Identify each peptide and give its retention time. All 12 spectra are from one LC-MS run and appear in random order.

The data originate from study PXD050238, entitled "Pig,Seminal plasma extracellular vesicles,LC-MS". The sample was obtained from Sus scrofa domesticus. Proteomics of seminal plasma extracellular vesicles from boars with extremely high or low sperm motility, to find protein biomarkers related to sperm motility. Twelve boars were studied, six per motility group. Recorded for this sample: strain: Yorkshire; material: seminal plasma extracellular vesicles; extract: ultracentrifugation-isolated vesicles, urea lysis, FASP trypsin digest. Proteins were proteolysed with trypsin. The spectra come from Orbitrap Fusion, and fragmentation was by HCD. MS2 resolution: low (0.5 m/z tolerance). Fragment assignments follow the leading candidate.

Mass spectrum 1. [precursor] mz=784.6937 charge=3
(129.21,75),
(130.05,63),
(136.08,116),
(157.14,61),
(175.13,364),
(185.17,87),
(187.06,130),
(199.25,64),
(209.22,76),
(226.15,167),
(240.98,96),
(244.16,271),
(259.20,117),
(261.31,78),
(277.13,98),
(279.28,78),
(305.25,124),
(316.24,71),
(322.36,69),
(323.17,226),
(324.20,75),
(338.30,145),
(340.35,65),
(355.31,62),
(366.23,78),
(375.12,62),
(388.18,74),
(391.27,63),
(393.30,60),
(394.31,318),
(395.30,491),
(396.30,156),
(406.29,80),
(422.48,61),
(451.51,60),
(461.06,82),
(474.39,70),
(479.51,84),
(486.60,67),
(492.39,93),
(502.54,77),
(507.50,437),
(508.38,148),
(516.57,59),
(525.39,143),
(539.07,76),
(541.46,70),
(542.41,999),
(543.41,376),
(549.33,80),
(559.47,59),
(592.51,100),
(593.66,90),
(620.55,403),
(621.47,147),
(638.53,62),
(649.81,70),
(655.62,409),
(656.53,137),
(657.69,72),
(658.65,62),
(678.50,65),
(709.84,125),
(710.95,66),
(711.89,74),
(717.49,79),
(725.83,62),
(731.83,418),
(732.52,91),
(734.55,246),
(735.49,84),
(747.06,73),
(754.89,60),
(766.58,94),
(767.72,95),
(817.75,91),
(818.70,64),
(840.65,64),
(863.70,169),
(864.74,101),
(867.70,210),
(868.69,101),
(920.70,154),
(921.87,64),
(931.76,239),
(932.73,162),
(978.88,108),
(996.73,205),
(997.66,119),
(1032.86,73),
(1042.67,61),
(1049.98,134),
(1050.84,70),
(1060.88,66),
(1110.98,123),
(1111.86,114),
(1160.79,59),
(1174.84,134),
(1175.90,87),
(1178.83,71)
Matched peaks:
- 175.13: y1
- 338.30: y2
- 395.30: y3
- 542.41: y4
- 655.62: y5
- 931.76: y7
- 1174.84: y9
- 323.17: b3
- 394.31: b4
- 507.50: b5
- 620.55: b6
- 734.55: b7
- 863.70: b8
- 920.70: b9
- 461.06: b9^2+
- 1178.83: b11
- 766.58: y6-H2O
- 1042.67: y8-H2O
- 305.25: b3-H2O
- 592.51: a6
- 525.39: b10^2+ or y4-NH3
- 136.08: Imm-Y
- 396.30: y3 isotope
- 508.38: b5 isotope
- 543.41: y4 isotope
- 621.47: b6 isotope
- 656.53: y5 isotope
- 735.49: b7 isotope
- 864.74: b8 isotope
- 921.87: b9 isotope
- 932.73: y7 isotope
- 1175.90: y9 isotope
Matches:
- GQHALLNEGEENEM[Oxidation]EIFGYR - 0.99
Eluted at 45.3 min

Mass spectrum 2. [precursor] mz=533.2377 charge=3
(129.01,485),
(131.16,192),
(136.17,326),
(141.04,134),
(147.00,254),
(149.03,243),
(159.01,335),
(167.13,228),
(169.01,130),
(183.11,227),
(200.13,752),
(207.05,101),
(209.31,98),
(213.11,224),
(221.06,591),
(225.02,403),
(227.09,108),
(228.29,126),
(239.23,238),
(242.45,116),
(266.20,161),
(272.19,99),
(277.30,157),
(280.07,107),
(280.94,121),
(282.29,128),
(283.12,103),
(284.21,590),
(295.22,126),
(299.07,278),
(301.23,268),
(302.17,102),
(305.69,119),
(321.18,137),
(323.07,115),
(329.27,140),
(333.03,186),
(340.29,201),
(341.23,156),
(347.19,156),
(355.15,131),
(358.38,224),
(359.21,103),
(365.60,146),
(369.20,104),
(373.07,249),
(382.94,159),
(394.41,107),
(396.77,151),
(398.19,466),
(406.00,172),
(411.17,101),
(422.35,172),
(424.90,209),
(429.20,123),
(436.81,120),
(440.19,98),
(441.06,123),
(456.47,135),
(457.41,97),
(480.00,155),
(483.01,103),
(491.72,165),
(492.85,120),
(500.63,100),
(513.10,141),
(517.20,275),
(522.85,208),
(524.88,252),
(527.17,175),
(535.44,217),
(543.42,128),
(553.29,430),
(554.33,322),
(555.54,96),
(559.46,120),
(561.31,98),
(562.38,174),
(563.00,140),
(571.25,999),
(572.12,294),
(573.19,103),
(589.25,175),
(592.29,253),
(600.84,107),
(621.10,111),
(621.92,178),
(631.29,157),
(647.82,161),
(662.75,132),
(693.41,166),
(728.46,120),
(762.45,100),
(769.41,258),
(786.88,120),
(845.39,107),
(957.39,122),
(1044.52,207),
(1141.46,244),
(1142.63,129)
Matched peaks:
- 284.21: y2
- 200.13: y3^2+
- 553.29: y5
- 769.41: y7
- 1044.52: y9
- 522.85: y9^2+
- 1141.46: y10
- 571.25: y10^2+
- 159.01: b2
- 266.20: y2-H2O
- 141.04: b2-H2O
- 440.19: b5-NH3
- 1142.63: y10 isotope
Matches:
- GTAQVPDC[Carbamidomethyl]SEPGDHK - 0.99
Eluted at 8.3 min

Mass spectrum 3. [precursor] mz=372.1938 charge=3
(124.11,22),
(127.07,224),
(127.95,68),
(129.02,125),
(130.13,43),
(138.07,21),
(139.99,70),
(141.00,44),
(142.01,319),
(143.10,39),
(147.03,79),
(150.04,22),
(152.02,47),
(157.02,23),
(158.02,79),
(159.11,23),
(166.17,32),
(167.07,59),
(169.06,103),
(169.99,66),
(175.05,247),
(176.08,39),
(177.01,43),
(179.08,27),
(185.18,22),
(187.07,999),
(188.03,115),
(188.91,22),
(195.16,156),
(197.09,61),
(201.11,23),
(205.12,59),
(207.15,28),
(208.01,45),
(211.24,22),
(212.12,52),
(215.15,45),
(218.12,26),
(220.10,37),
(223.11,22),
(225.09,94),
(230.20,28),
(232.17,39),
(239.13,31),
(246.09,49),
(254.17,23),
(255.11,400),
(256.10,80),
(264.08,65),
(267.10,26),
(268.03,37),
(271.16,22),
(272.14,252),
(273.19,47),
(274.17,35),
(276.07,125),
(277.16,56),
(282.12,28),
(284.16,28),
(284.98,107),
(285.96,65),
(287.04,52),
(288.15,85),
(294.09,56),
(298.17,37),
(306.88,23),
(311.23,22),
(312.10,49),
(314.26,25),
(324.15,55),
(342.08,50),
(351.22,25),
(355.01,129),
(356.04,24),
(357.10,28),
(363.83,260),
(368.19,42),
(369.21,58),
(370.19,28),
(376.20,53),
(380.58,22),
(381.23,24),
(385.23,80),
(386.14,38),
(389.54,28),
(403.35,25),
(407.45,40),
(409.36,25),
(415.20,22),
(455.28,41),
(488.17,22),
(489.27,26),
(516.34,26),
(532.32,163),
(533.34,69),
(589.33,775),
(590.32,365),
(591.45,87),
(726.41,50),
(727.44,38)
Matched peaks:
- 175.05: y1
- 272.14: y2
- 385.23: y3
- 532.32: y4
- 589.33: y5
- 726.41: y6
- 363.83: y6^2+
- 215.15: b2
- 187.07: a2
- 255.11: y2-NH3 or b5-H2O^2+
- 533.34: y4 isotope
- 590.32: y5 isotope
Matches:
- DVSSHGFLPR - 0.99
Eluted at 26.0 min

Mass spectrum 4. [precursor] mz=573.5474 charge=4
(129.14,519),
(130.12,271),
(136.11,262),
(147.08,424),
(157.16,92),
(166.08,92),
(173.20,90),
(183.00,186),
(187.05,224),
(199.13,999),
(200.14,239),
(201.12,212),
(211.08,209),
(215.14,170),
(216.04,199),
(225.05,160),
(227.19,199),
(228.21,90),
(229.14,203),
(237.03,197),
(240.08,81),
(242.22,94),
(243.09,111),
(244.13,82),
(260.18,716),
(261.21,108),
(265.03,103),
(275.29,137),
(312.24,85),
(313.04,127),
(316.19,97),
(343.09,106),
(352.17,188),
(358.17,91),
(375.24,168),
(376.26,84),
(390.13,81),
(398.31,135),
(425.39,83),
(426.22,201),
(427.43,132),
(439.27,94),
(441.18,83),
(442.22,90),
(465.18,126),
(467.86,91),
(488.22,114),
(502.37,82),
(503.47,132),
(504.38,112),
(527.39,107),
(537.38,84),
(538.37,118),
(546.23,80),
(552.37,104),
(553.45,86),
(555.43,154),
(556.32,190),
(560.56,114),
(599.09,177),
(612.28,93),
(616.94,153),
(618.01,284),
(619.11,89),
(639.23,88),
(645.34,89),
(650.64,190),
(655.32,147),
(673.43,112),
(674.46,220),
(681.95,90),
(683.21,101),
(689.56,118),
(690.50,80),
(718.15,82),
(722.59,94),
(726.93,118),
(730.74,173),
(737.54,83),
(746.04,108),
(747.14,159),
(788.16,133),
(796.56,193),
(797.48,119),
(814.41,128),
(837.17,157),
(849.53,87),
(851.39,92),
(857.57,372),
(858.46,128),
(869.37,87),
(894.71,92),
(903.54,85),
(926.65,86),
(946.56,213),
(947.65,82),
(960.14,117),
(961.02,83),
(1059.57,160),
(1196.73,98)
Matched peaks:
- 147.08: y1
- 260.18: y2
- 375.24: y3
- 488.22: y4
- 946.56: y8
- 1059.57: y9
- 1196.73: y10
- 599.09: y10^2+
- 857.57: y15^2+
- 227.19: b2
- 441.18: b4
- 616.94: b11^2+
- 673.43: b12^2+
- 129.14: y1-H2O
- 242.22: y2-H2O
- 199.13: a2
- 814.41: y7-NH3 or y14^2+
- 947.65: y8 isotope
Matches:
- LLDVHSSNTQHLDQQSLDLK - 0.99
Eluted at 34.0 min

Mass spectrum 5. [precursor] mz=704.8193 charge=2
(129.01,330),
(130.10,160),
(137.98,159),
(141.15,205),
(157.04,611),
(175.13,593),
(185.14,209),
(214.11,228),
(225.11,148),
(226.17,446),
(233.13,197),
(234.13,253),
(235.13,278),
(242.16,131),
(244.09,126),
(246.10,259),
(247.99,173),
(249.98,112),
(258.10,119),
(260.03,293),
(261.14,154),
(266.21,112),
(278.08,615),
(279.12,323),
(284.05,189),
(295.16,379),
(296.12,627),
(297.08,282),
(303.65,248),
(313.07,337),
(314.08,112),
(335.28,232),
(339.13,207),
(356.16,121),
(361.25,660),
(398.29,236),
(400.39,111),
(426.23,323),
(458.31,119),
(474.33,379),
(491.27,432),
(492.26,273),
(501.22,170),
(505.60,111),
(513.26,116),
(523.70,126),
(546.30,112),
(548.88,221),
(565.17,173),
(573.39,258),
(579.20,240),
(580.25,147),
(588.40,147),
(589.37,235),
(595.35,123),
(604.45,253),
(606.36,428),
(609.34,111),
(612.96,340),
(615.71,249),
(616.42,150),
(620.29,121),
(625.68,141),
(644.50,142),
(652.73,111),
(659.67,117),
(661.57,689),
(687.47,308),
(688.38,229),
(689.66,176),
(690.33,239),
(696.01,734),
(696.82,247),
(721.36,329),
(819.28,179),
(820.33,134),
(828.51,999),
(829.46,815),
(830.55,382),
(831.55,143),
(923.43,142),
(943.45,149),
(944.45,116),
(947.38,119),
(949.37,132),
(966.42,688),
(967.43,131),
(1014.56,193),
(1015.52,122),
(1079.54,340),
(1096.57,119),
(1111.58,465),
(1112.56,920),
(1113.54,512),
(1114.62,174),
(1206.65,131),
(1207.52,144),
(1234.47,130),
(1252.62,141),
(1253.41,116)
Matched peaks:
- 175.13: y1
- 335.28: y2
- 491.27: y3
- 606.36: y4
- 721.36: y5
- 361.25: y5^2+
- 1096.57: y8
- 548.88: y8^2+
- 612.96: y9^2+
- 661.57: y10^2+
- 185.14: b2
- 313.07: b3
- 426.23: b4
- 573.39: b5
- 1234.47: b10
- 819.28: y6-NH3
- 1207.52: y9-NH3
- 295.16: b3-H2O
- 296.12: b3-NH3
- 398.29: a4
- 157.04: a2 or y1-H2O
- 696.01: parent-H2O^2+
Matches:
- SPQIFDDDRC[Carbamidomethyl]R - 0.99
Eluted at 18.9 min

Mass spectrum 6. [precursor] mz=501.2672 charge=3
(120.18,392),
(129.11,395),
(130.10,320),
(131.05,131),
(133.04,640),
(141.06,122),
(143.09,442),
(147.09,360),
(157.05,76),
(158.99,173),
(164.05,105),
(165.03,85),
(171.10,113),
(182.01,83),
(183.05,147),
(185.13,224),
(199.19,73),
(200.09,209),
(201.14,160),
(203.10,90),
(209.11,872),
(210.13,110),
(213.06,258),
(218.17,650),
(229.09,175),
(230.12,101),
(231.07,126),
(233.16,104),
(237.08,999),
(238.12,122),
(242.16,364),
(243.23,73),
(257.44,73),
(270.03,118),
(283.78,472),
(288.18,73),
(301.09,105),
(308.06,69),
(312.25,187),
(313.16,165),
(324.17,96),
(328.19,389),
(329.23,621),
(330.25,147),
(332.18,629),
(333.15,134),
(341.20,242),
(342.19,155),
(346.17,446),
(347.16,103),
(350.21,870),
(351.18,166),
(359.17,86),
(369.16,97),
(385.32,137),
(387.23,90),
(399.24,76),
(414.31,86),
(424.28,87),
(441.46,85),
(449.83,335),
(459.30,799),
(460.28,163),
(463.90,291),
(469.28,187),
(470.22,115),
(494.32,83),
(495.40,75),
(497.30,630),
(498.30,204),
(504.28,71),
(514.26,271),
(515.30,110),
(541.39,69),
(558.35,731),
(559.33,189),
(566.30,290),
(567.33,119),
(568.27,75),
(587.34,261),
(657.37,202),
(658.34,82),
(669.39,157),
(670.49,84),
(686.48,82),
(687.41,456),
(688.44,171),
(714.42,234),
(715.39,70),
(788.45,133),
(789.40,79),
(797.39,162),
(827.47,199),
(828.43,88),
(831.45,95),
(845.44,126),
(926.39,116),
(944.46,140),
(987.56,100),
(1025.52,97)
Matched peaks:
- 147.09: y1
- 218.17: y2
- 346.17: y3
- 459.30: y4
- 558.35: y5
- 687.41: y6
- 788.45: y7
- 845.44: y8
- 237.08: b2
- 350.21: b3
- 497.30: b4
- 657.37: b5
- 329.23: b5^2+
- 714.42: b6
- 944.46: b8
- 129.11: y1-H2O
- 200.09: y2-H2O
- 328.19: y3-H2O
- 541.39: y5-NH3
- 332.18: b3-H2O
- 797.39: b7-H2O
- 399.24: b7-H2O^2+
- 926.39: b8-H2O
- 463.90: b8-H2O^2+
- 1025.52: b9-H2O
- 209.11: a2
- 469.28: a4
- 669.39: b12-H2O^2+ or y6-H2O
- 120.18: Imm-F
- 351.18: b3 isotope
- 460.28: y4 isotope
- 498.30: b4 isotope
- 559.33: y5 isotope
- 658.34: b5 isotope
- 688.44: y6 isotope
- 715.39: b6 isotope
- 789.40: y7 isotope
Matches:
- HVLFC[Carbamidomethyl]GTEVIQAK - 0.99
Eluted at 35.9 min

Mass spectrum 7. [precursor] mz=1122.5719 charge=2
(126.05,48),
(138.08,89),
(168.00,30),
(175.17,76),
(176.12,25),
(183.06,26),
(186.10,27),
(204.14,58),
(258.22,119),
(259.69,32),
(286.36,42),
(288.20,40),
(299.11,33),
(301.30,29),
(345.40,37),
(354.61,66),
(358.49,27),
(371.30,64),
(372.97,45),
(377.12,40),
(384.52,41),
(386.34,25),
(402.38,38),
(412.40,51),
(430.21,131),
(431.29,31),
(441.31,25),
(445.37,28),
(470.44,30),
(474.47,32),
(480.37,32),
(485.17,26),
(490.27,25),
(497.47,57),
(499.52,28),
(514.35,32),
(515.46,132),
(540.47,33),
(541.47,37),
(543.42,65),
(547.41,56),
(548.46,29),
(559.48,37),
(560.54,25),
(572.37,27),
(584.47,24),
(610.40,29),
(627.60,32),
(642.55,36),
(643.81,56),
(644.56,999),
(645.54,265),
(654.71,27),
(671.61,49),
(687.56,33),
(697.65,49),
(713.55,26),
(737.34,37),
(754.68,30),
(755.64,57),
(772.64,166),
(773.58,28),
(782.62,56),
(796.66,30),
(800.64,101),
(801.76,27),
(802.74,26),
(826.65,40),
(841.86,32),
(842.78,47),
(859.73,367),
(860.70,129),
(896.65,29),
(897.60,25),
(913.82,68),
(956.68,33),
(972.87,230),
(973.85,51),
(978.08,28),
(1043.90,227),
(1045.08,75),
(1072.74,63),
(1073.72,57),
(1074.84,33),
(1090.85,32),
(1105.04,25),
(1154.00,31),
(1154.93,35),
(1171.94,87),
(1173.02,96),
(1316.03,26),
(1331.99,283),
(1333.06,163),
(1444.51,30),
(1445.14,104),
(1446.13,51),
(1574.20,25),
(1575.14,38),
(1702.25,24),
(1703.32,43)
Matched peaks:
- 644.56: y6
- 772.64: y7
- 859.73: y8
- 972.87: y9
- 1043.90: y10
- 1171.94: y11
- 1331.99: y12
- 1445.14: y13
- 1702.25: y15
- 286.36: b3
- 430.21: b5
- 543.42: b6
- 671.61: b7
- 800.64: b8
- 913.82: b9
- 627.60: y6-NH3
- 754.68: y7-H2O
- 755.64: y7-NH3
- 1154.00: y11-H2O
- 1154.93: y11-NH3
- 412.40: b5-H2O
- 654.71: b7-NH3
- 782.62: b8-H2O
- 896.65: b9-NH3
- 258.22: a3
- 345.40: a4
- 402.38: a5
- 515.46: a6
- 431.29: b5 isotope
- 645.54: y6 isotope
- 773.58: y7 isotope
- 801.76: b8 isotope
- 860.70: y8 isotope
- 973.85: y9 isotope
- 1045.08: y10 isotope
- 1333.06: y12 isotope
- 1446.13: y13 isotope
Matches:
- LGDSGIQELC[Carbamidomethyl]QALSQPGTTLR - 0.99
Eluted at 64.0 min

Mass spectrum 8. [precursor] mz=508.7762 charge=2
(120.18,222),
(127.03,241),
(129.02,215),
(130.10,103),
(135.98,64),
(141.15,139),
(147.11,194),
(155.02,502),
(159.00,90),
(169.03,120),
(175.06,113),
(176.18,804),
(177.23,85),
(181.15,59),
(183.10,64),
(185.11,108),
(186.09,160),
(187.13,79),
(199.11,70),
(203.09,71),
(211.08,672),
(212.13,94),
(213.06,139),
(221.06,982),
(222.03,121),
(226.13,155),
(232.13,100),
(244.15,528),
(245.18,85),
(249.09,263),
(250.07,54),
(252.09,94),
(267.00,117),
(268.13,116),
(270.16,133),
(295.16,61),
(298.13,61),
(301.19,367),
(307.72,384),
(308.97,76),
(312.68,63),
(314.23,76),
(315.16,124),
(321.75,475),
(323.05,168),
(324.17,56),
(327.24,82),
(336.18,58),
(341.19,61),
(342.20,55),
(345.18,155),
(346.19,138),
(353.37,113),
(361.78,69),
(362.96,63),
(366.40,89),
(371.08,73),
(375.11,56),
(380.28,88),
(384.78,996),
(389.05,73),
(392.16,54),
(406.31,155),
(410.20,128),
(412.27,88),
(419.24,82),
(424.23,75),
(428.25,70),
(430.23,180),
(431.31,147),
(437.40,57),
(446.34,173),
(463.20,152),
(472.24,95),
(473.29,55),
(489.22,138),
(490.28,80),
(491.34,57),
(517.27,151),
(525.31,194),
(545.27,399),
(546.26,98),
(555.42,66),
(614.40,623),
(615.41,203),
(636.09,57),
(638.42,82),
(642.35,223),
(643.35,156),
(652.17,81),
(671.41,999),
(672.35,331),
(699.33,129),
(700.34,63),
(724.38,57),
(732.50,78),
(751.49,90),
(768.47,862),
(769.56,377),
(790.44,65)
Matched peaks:
- 147.11: y1
- 244.15: y2
- 345.18: y3
- 446.34: y4
- 517.27: y5
- 614.40: y6
- 307.72: y6^2+
- 671.41: y7
- 336.18: y7^2+
- 768.47: y8
- 384.78: y8^2+
- 249.09: b2
- 346.19: b3
- 226.13: y2-H2O
- 428.25: y4-H2O
- 221.06: a2
- 327.24: y3-H2O or y7-H2O^2+
- 615.41: y6 isotope
- 769.56: y8 isotope
Matches:
- FTPGPATTPK - 0.99
Eluted at 16.1 min

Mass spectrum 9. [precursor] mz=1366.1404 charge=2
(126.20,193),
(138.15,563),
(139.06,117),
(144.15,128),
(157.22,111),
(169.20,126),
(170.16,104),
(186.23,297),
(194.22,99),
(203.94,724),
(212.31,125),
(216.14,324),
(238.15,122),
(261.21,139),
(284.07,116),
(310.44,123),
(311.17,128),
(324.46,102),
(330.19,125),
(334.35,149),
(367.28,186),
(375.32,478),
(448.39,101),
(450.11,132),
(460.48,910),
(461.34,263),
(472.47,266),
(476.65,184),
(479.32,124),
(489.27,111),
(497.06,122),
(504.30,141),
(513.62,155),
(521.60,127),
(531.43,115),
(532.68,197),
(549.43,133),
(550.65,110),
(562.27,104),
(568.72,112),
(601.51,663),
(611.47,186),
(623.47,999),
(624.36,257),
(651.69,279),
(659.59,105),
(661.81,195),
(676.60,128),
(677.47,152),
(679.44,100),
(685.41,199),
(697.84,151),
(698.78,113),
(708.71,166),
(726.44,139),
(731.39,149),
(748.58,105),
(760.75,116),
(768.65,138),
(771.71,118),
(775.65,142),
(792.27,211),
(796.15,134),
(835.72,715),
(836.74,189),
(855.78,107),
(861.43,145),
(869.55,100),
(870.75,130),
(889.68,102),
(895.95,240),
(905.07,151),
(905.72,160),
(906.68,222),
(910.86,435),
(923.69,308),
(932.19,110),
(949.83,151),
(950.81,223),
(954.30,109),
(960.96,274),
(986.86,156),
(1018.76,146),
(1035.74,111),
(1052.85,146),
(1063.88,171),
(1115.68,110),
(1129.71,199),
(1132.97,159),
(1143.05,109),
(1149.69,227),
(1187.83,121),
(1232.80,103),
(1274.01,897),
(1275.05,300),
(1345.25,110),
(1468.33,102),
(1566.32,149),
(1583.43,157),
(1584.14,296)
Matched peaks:
- 460.48: y4
- 623.47: y5
- 835.72: y7
- 949.83: y8
- 1063.88: y9
- 1274.01: y11
- 792.27: y14^2+
- 986.86: y17^2+
- 334.35: b3
- 448.39: b4
- 549.43: b5
- 760.75: b7
- 923.69: b8
- 1149.69: b10
- 157.22: y1-H2O
- 531.43: b5-H2O
- 905.72: b8-H2O
- 906.68: b8-NH3
- 461.34: y4 isotope
- 624.36: y5 isotope
- 836.74: y7 isotope
- 1275.05: y11 isotope
Matches:
- GYLNTPNYPEPPDPLNNPDYPSTR - 0.99
Eluted at 56.5 min

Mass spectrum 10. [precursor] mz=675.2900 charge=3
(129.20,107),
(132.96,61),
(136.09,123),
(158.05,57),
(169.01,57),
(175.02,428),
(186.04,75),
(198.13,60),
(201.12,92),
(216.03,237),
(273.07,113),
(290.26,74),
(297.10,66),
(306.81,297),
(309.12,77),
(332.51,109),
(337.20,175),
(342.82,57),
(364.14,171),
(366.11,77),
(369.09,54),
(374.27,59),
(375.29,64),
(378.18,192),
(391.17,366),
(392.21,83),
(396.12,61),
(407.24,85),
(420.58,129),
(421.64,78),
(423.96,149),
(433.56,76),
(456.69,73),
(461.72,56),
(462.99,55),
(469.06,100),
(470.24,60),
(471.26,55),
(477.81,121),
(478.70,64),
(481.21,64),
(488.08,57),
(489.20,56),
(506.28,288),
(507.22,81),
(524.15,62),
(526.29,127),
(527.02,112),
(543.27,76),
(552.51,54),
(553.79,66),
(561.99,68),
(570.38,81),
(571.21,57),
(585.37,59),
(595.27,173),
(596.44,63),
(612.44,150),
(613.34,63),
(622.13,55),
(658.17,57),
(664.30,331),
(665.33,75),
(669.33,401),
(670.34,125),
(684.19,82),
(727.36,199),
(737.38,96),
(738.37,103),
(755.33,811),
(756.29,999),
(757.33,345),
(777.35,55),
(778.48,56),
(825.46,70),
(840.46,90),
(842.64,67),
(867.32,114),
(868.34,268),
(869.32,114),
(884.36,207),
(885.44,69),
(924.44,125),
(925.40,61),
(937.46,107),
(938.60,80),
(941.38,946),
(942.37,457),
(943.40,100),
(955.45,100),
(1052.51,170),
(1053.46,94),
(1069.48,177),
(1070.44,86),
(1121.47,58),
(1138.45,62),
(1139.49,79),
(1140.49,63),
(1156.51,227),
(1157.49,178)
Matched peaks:
- 175.02: y1
- 290.26: y2
- 391.17: y3
- 506.28: y4
- 669.33: y5
- 756.29: y6
- 884.36: y7
- 941.38: y8
- 1069.48: y9
- 1156.51: y10
- 337.20: b4
- 481.21: b6
- 595.27: b8
- 755.33: b9
- 378.18: b9^2+
- 868.34: b10
- 955.45: b11
- 158.05: y1-NH3
- 273.07: y2-NH3
- 867.32: y7-NH3
- 1138.45: y10-H2O
- 1139.49: y10-NH3
- 309.12: a4
- 136.09: Imm-Y
- 392.21: y3 isotope
- 507.22: y4 isotope
- 596.44: b8 isotope
- 670.34: y5 isotope
- 757.33: y6 isotope
- 869.32: b10 isotope
- 885.44: y7 isotope
- 942.37: y8 isotope
- 1070.44: y9 isotope
- 1157.49: y10 isotope
Matches:
- AAGHSGGGC[Carbamidomethyl]ISQGQSYDTDR - 0.99
Eluted at 9.4 min

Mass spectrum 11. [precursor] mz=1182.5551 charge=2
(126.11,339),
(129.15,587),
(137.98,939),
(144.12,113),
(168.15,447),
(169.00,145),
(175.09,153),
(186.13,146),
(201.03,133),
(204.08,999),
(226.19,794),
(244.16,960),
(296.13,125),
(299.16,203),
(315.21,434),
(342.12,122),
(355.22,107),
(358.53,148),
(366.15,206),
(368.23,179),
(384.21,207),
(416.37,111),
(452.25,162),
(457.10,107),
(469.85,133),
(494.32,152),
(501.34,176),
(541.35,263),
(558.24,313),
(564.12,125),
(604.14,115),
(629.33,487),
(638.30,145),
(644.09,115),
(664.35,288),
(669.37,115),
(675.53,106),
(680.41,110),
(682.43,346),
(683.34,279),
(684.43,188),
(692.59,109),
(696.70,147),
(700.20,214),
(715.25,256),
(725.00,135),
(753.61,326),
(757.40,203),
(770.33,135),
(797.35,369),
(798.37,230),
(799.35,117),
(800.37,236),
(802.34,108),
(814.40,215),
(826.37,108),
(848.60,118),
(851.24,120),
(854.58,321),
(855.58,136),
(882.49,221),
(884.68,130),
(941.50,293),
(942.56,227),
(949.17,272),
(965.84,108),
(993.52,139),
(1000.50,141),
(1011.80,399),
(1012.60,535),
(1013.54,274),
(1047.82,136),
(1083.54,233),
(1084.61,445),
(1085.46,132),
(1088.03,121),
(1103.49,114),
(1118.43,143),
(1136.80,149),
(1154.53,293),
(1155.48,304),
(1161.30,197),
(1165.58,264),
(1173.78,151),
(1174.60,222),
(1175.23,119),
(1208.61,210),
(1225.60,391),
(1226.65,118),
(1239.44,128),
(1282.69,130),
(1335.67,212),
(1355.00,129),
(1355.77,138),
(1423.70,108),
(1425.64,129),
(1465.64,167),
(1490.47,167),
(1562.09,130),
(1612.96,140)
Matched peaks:
- 244.16: y2
- 315.21: y3
- 501.34: y5
- 558.24: y6
- 629.33: y7
- 700.20: y8
- 797.35: y9
- 854.58: y10
- 941.50: y11
- 1012.60: y12
- 1083.54: y13
- 1154.53: y14
- 1225.60: y15
- 342.12: b3
- 682.43: b6
- 753.61: b7
- 882.49: b8
- 1423.70: b14
- 129.15: y1-H2O
- 226.19: y2-H2O
- 541.35: y6-NH3
- 1208.61: y15-NH3
- 664.35: b6-H2O
- 993.52: b9-NH3
- 1335.67: b13-NH3
- 1173.78: parent-H2O^2+
- 798.37: y9 isotope
- 855.58: y10 isotope
- 1013.54: y12 isotope
- 1226.65: y15 isotope
Matches:
- [Gln->pyro-Glu]-QETPKDAEQEAAAASGPAAGGEAPK - 0.99
Eluted at 26.8 min

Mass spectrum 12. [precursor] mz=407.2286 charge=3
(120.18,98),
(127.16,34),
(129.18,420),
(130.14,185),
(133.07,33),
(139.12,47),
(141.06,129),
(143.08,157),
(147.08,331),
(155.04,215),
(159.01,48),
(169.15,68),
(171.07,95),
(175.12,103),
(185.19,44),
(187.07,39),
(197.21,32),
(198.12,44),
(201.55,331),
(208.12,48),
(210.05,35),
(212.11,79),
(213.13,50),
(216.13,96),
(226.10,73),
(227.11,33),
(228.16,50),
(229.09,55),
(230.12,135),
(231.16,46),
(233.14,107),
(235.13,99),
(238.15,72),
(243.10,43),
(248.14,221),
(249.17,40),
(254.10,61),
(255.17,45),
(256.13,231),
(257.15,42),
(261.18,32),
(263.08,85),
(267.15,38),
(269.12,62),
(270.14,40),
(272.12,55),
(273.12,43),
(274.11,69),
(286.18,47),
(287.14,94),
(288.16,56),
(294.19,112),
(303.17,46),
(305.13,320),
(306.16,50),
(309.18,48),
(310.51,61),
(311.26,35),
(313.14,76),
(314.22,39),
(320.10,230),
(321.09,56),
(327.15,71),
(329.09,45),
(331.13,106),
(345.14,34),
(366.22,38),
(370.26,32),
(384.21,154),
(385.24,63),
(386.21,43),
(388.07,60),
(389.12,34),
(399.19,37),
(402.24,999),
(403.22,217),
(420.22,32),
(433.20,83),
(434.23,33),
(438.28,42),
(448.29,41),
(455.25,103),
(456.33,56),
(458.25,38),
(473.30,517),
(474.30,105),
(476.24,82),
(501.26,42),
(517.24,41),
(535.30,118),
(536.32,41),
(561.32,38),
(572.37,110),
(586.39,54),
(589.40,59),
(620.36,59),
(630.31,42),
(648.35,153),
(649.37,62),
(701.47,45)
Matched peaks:
- 147.08: y1
- 248.14: y2
- 305.13: y3
- 402.24: y4
- 201.55: y4^2+
- 473.30: y5
- 572.37: y6
- 216.13: b2
- 331.13: b3
- 535.30: b5
- 648.35: b6
- 129.18: y1-H2O
- 230.12: y2-H2O
- 384.21: y4-H2O
- 455.25: y5-H2O
- 303.17: a3
- 287.14: y3-H2O or y6^2+
- 120.18: Imm-F
- 403.22: y4 isotope
- 474.30: y5 isotope
- 536.32: b5 isotope
- 649.37: b6 isotope
Matches:
- SKDFGLVAPGTK - 0.99
Eluted at 25.0 min